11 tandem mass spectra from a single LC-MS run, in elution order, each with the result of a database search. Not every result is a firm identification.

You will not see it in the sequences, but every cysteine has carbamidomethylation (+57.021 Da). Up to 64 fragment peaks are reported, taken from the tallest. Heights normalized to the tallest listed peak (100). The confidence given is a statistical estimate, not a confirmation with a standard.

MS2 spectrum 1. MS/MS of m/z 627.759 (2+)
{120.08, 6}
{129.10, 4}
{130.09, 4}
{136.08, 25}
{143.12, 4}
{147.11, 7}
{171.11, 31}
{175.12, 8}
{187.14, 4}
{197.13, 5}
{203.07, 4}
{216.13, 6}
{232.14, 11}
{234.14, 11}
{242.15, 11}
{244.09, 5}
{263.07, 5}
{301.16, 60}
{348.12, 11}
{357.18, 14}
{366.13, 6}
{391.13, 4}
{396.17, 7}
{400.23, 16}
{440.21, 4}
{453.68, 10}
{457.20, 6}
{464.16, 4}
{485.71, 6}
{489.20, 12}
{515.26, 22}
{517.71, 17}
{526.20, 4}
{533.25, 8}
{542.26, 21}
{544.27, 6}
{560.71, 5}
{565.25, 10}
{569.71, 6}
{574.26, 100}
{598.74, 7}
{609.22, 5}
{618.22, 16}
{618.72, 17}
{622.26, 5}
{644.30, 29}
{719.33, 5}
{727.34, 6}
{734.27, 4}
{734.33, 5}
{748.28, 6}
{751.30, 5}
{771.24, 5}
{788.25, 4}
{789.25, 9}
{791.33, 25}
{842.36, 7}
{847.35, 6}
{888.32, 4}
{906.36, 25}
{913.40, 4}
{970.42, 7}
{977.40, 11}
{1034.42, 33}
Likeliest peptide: LGADM(diox)EDVCGR
Match confidence: possible, 40%
Annotation: 175.12 (y1 +R) | 232.14 (y2 +G) | 171.11 (b2 +LG) | 242.15 (b3 +A) | 357.18 (b4 +D) | 143.12 (a2)

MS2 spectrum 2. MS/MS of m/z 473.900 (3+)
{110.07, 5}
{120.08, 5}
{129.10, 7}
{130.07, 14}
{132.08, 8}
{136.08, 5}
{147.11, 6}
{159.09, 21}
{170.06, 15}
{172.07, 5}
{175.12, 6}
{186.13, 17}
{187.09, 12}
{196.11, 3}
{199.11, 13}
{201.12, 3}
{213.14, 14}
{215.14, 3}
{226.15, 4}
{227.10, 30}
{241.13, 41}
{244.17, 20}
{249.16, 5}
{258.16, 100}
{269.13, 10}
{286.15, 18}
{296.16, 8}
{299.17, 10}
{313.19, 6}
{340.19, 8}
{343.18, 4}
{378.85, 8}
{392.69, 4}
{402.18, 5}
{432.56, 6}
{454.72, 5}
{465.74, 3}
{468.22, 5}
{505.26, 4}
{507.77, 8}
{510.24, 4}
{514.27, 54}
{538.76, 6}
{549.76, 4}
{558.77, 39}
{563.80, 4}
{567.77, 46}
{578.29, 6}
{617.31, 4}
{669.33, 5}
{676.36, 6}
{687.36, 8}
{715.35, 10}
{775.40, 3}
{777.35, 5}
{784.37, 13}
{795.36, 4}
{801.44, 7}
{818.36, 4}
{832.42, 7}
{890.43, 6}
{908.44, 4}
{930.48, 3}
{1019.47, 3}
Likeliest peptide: WVPEITHH(ox)CPK
Match confidence: unlikely, 35%
Runners-up: WVPEITH(ox)HCPK (unlikely, 35%)
Positional isomers that this scan does not fully resolve.
Annotation, assuming the first: 147.11 (y1 +K) | 244.17 (y2 +P) | 795.36 (y6) | 908.44 (y7 +I) | 454.72 (y7++) | 567.77 (y9++ +PE) | 378.85 (y9+++) | 617.31 (y10++ +V) | 286.15 (b2 +WV) | 129.10 (y1-H2O) | 226.15 (y2-H2O) | 777.35 (y6-H2O) | 890.43 (y7-H2O) | 1019.47 (y8-H2O) | 510.24 (y8-H2O++) | 558.77 (y9-H2O++) | 258.16 (a2) | 468.22 (parent-NH3+++) | 199.11 (internal PE-CO) | 215.14 (internal IT) | 227.10 (internal PE) | 340.19 (internal PEI) | 578.29 (internal PEITH) | 110.07 (imm(H)) | 159.09 (imm(W))

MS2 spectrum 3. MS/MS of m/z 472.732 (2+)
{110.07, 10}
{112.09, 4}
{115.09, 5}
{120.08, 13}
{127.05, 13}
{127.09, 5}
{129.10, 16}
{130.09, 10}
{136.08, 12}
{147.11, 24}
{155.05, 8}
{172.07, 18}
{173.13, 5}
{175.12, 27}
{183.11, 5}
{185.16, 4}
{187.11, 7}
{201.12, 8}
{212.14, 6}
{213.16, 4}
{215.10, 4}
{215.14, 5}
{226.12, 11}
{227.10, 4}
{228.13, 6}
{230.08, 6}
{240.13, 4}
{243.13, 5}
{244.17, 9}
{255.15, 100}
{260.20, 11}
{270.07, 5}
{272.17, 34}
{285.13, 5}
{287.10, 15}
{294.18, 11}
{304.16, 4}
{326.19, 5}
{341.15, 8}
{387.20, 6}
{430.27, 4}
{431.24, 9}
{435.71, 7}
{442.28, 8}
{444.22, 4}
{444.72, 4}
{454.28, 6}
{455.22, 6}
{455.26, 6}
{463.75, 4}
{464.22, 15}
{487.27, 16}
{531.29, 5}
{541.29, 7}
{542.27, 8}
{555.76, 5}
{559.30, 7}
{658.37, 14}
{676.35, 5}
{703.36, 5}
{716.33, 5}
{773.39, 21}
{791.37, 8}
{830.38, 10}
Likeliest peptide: GNDVQHFK
Match confidence: confident, 99%
Annotation: 147.11 (y1 +K) | 294.18 (y2 +F) | 431.24 (y3 +H) | 559.30 (y4 +Q) | 658.37 (y5 +V) | 773.39 (y6 +D) | 387.20 (y6++) | 444.22 (y7++ +N) | 172.07 (b2 +GN) | 287.10 (b3 +D) | 129.10 (y1-H2O) | 130.09 (y1-NH3) | 541.29 (y4-H2O) | 542.27 (y4-NH3) | 435.71 (y7-NH3++) | 155.05 (b2-NH3) | 270.07 (b3-NH3) | 464.22 (parent-NH3++) | 110.07 (imm(H)) | 120.08 (imm(F))

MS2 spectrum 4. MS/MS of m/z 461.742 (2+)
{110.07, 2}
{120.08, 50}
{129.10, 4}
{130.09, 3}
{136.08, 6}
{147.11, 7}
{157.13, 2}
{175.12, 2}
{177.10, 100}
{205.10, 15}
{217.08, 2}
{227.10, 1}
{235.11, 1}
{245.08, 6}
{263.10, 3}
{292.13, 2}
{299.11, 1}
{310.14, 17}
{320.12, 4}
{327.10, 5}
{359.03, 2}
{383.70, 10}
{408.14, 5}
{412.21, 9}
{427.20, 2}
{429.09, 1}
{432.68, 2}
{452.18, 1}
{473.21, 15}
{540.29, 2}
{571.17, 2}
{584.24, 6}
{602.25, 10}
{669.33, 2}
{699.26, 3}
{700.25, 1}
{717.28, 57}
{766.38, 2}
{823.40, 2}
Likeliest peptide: VGPELHDR
Match confidence: probable, 90%
Annotation: 175.12 (y1 +R) | 427.20 (y3 +HD) | 540.29 (y4 +L) | 669.33 (y5 +E) | 766.38 (y6 +P) | 383.70 (y6++) | 823.40 (y7 +G) | 412.21 (y7++) | 129.10 (a2) | 110.07 (imm(H))

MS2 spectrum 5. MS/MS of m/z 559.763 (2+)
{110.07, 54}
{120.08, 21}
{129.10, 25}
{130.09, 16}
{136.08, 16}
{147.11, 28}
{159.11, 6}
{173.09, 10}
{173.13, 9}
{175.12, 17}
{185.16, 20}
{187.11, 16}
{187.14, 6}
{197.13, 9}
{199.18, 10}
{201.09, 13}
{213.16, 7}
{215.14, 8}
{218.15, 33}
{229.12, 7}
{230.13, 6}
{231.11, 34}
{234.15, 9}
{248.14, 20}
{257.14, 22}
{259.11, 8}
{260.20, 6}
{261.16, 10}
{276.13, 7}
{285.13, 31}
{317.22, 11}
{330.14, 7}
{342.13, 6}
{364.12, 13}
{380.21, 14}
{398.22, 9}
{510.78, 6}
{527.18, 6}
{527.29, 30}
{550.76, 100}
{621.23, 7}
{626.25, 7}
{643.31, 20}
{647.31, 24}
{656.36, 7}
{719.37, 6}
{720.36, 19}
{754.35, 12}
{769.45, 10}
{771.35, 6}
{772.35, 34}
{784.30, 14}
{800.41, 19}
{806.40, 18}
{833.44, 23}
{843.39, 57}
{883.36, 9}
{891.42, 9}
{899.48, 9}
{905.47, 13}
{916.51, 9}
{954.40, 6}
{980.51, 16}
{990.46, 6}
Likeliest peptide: QFAEM(diox)YVAK
Match confidence: probable, 90%
Annotation: 147.11 (y1 +K) | 218.15 (y2 +A) | 317.22 (y3 +V) | 643.31 (y5 +M(diox)Y) | 772.35 (y6 +E) | 843.39 (y7 +A) | 990.46 (y8 +F) | 276.13 (b2 +QF) | 129.10 (y1-H2O) | 130.09 (y1-NH3) | 754.35 (y6-H2O) | 259.11 (b2-NH3) | 330.14 (b3-NH3) | 621.23 (b5-H2O) | 784.30 (b6-H2O) | 883.36 (b7-H2O) | 954.40 (b8-H2O) | 248.14 (a2) | 550.76 (parent-H2O++) | 173.09 (internal AE-CO) | 201.09 (internal AE) | 364.12 (internal AEM(diox)) | 527.18 (internal AEM(diox)Y) | 120.08 (imm(F)) | 136.08 (imm(Y))

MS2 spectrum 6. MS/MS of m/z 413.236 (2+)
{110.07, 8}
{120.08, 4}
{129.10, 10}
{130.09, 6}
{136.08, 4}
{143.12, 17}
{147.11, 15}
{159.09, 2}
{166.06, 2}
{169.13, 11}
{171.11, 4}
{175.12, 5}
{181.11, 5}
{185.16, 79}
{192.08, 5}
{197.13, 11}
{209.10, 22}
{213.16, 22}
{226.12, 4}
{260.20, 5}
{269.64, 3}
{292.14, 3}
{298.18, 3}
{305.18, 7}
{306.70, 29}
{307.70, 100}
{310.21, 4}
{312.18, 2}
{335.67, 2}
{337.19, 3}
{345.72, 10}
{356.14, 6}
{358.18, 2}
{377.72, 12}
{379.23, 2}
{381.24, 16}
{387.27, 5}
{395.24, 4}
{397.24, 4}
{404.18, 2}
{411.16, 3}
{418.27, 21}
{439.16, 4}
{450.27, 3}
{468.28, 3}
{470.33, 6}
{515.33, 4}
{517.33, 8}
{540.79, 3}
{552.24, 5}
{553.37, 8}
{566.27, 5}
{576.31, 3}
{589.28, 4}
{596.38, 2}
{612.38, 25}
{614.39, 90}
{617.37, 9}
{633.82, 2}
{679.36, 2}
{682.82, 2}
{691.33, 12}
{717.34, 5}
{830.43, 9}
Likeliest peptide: AHM(ox)PLLK
Match confidence: likely, 75%
Annotation: 147.11 (y1 +K) | 260.20 (y2 +L) | 470.33 (y4 +PL) | 617.37 (y5 +M(ox)) | 377.72 (y6++ +H) | 209.10 (b2 +AH) | 356.14 (b3 +M(ox)) | 566.27 (b5 +PL) | 679.36 (b6 +L) | 129.10 (y1-H2O) | 130.09 (y1-NH3) | 553.37 (y5-CH4SO) | 345.72 (y6-CH4SO++) | 292.14 (b3-CH4SO) | 181.11 (a2) | 381.24 (parent-CH4SO++) | 110.07 (imm(H))

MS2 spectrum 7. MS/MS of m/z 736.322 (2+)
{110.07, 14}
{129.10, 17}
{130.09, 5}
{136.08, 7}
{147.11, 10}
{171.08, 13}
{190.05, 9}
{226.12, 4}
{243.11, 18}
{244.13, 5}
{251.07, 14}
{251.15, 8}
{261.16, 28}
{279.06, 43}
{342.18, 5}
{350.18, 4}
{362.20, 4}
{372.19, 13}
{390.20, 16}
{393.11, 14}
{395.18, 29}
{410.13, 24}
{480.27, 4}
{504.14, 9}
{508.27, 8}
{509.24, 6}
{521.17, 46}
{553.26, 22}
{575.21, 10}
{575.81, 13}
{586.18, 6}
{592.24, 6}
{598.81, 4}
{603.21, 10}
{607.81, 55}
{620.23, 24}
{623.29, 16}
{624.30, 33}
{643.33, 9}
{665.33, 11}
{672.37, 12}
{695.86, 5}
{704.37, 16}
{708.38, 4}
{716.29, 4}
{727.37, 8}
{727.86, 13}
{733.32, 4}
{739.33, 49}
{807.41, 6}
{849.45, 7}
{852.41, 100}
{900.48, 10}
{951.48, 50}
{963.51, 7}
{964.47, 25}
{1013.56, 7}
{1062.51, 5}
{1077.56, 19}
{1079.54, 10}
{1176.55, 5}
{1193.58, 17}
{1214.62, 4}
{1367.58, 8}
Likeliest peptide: DM(diox)NQVLDAYENK
Match confidence: probable, 85%
Annotation: 147.11 (y1 +K) | 261.16 (y2 +N) | 390.20 (y3 +E) | 553.26 (y4 +Y) | 624.30 (y5 +A) | 739.33 (y6 +D) | 852.41 (y7 +L) | 951.48 (y8 +V) | 1079.54 (y9 +Q) | 1193.58 (y10 +N) | 279.06 (b2 +DM(diox)) | 393.11 (b3 +N) | 521.17 (b4 +Q) | 620.23 (b5 +V) | 733.32 (b6 +L) | 129.10 (y1-H2O) | 130.09 (y1-NH3) | 244.13 (y2-NH3) | 372.19 (y3-H2O) | 1062.51 (y9-NH3) | 1176.55 (y10-NH3) | 504.14 (b4-NH3) | 603.21 (b5-NH3) | 716.29 (b6-NH3) | 251.07 (a2) | 592.24 (a5) | 243.11 (internal NQ) | 342.18 (internal NQV) | 136.08 (imm(Y))

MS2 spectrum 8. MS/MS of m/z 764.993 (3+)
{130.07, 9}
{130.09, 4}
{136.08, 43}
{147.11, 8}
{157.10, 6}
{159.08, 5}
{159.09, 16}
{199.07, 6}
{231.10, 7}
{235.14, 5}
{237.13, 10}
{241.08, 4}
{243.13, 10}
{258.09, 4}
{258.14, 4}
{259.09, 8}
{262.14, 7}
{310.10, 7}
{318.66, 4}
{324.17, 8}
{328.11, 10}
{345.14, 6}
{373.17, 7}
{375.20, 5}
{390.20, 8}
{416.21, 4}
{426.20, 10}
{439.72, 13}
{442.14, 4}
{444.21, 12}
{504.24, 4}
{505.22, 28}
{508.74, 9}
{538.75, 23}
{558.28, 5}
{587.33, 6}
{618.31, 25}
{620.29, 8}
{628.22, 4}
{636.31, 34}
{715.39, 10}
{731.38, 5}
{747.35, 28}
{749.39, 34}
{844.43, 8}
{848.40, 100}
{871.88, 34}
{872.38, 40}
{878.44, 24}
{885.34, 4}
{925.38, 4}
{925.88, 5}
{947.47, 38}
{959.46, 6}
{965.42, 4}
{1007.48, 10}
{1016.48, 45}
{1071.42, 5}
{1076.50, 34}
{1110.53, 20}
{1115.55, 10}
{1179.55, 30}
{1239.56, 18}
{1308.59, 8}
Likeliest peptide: VGTGEPCCDW(ox)VGDEGAGHFVK
Match confidence: possible, 40%
Runners-up: VGTGEP(ox)CCDWVGDEGAGHFVK (unlikely, 35%)
Positional isomers that this scan does not fully resolve.
Annotation, assuming the first: 147.11 (y1 +K) | 587.33 (y5) | 715.39 (y7 +GA) | 844.43 (y8 +E) | 959.46 (y9 +D) | 1016.48 (y10 +G) | 508.74 (y10++) | 1115.55 (y11 +V) | 558.28 (y11++) | 925.38 (y16++) | 157.10 (b2 +VG) | 258.14 (b3 +T) | 444.21 (b5 +GE) | 130.09 (y1-NH3) | 426.20 (b5-H2O) | 416.21 (a5) | 159.09 (imm(W)) | 925.88 (y16++ isotope)

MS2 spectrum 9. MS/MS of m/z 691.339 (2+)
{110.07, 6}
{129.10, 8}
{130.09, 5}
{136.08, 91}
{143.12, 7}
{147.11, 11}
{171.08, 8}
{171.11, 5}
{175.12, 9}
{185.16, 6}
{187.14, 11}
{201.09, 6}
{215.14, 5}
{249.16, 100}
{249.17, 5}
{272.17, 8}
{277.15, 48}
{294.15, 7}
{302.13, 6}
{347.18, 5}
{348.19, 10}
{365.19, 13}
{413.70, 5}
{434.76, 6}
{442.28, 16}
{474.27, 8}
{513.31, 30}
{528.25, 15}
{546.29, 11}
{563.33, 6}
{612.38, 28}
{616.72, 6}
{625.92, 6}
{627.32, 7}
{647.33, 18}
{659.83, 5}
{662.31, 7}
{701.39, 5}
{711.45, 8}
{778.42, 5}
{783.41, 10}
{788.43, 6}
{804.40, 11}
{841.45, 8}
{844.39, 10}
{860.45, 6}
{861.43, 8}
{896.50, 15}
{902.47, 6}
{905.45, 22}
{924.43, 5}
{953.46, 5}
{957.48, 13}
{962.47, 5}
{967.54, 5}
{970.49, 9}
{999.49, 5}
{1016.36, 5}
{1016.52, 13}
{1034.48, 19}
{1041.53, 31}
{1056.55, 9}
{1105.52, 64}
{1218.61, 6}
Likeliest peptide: YLAETLYYAM(ox)K
Match confidence: confident, 99%
Annotation: 147.11 (y1 +K) | 294.15 (y2 +M(ox)) | 365.19 (y3 +A) | 528.25 (y4 +Y) | 804.40 (y6 +LY) | 905.45 (y7 +T) | 1034.48 (y8 +E) | 1105.52 (y9 +A) | 1218.61 (y10 +L) | 277.15 (b2 +YL) | 348.19 (b3 +A) | 129.10 (y1-H2O) | 130.09 (y1-NH3) | 627.32 (y5-CH4SO) | 841.45 (y7-CH4SO) | 970.49 (y8-CH4SO) | 1041.53 (y9-CH4SO) | 999.49 (b8-H2O) | 249.16 (a2) | 187.14 (internal TL-CO) | 201.09 (internal AE) | 215.14 (internal TL) | 302.13 (internal AET) | 136.08 (imm(Y))

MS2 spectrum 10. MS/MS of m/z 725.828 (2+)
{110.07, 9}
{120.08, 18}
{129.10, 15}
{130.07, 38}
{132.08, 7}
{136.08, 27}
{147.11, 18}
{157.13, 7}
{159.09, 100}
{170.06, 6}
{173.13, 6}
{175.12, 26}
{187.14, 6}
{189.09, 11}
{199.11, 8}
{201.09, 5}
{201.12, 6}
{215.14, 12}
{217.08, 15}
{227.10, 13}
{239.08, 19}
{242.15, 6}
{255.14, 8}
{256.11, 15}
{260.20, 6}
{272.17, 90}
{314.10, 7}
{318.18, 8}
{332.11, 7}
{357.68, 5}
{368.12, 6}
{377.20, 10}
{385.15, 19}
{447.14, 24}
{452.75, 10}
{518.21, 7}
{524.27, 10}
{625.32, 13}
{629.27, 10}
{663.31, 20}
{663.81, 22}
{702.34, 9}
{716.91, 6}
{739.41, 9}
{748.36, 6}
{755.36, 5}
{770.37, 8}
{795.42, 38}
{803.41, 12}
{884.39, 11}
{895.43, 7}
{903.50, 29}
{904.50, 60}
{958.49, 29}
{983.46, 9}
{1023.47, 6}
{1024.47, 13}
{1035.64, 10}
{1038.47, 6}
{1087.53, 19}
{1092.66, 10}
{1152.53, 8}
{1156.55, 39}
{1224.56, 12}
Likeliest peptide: PEWQDYDQEIK
Match confidence: possible, 50%
Annotation: 147.11 (y1 +K) | 260.20 (y2 +I) | 1038.47 (y8) | 1224.56 (y9 +W) | 227.10 (b2 +PE) | 129.10 (y1-H2O) | 199.11 (a2) | 136.08 (imm(Y)) | 159.09 (imm(W))

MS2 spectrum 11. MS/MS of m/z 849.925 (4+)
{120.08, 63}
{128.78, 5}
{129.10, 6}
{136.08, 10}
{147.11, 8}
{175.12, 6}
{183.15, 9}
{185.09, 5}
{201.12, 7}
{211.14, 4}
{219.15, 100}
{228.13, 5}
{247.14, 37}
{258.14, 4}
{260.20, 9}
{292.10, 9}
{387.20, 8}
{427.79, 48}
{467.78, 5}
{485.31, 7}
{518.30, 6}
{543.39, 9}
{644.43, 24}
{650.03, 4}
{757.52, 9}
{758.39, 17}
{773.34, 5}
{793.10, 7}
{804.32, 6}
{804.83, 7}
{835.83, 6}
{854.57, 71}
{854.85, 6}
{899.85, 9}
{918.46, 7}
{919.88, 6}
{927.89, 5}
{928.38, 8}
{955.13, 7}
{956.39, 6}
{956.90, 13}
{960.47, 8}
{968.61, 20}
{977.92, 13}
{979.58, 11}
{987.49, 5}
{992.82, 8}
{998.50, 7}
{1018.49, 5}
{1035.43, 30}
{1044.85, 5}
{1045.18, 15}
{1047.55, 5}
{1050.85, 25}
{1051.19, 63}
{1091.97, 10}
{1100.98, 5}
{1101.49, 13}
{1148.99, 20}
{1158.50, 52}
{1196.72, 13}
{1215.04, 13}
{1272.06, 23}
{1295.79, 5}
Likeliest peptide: FVSAIEGM(ox)HP(ox)NQEDHETFVDINPLTGIILK
Match confidence: unlikely, 15%
Runners-up: FVSAIEGM(ox)H(ox)PNQEDHETFVDINPLTGIILK (unlikely, 10%); FVSAIEGM(ox)HPNQEDH(ox)ETFVDINPLTGIILK (unlikely, 10%)
Positional isomers that this scan does not fully resolve.
Annotation, assuming the first: 147.11 (y1 +K) | 260.20 (y2 +L) | 543.39 (y5 +GII) | 644.43 (y6 +T) | 757.52 (y7 +L) | 854.57 (y8 +P) | 427.79 (y8++) | 968.61 (y9 +N) | 1196.72 (y11 +DI) | 1295.79 (y12 +V) | 960.47 (y25+++) | 1050.85 (y28+++ +SAI) | 247.14 (b2 +FV) | 518.30 (b5 +SAI) | 977.92 (b17++) | 1100.98 (b19++ +FV) | 1158.50 (b20++ +D) | 1215.04 (b21++ +I) | 1272.06 (b22++ +N) | 129.10 (y1-H2O) | 387.20 (b4-H2O) | 1091.97 (b19-H2O++) | 219.15 (a2) | 183.15 (internal PL-CO) | 211.14 (internal PL) | 228.13 (internal IN) | 258.14 (internal VSA) | 120.08 (imm(F)) | 1051.19 (y28+++ isotope) | 1101.49 (b19++ isotope)

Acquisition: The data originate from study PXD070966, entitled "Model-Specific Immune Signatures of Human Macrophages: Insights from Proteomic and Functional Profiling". Sample: Homo sapiens. Sample details: material: PBMC-derived macrophages; treatment: IFN-gamma; dose: 10 ng/mL; time: 48 h; medium: RPMI-1640 with 5% human serum and M-CSF. Digestion was done with trypsin. The measurements used Orbitrap Exploris 480 as the mass spectrometer and HCD for fragmentation.